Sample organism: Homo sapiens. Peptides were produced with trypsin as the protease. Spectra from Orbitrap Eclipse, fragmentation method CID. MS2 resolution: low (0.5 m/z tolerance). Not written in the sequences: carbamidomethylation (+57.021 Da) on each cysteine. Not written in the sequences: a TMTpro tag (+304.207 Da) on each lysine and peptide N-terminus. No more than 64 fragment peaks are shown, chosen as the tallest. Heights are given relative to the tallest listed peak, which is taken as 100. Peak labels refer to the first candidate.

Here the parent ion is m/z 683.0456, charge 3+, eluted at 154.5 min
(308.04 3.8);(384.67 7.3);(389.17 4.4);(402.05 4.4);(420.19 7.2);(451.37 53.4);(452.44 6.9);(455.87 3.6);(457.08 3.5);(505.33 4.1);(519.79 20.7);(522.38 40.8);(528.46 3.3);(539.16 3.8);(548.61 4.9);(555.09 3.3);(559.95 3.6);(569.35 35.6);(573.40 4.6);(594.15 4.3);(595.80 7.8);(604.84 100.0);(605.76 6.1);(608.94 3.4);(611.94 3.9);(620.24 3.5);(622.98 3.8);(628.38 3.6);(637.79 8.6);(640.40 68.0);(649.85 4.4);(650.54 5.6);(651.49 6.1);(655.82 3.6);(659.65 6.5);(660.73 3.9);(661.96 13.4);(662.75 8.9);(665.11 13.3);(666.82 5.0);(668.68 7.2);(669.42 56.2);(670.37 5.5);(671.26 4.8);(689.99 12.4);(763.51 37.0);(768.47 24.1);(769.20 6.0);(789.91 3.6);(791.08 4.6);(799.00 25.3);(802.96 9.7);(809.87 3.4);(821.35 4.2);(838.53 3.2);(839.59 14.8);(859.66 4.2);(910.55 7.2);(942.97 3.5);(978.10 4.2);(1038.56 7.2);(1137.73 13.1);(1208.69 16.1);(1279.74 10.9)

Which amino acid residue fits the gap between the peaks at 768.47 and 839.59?
The gap is 71.12, which matches alanine (A), residue mass 71.04.

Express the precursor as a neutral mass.
The value is 2046.115 Da, the product of (m/z − 1.00728) and 3.

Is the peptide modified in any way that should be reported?
Yes (oxidation on M1 and oxidation on M11).

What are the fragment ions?
451.37: y_1
455.87: y_6^2+
519.79: b_6^2+
522.38: y_2
569.35: b_7^2+
604.84: b_8^2+
640.40: b_9^2+
650.54: a_3
651.49: y_3-H2O
669.42: y_3
670.37: y_3 13C
689.99: b_10^2+
763.51: b_11^2+
768.47: y_4
838.53: b_4
839.59: y_5
910.55: y_6
1038.56: b_6
1137.73: b_7
1208.69: b_8
1279.74: b_9

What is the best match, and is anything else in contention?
{"M[Oxidation]LLCEAVAAVM[Oxidation]AK": 0.99}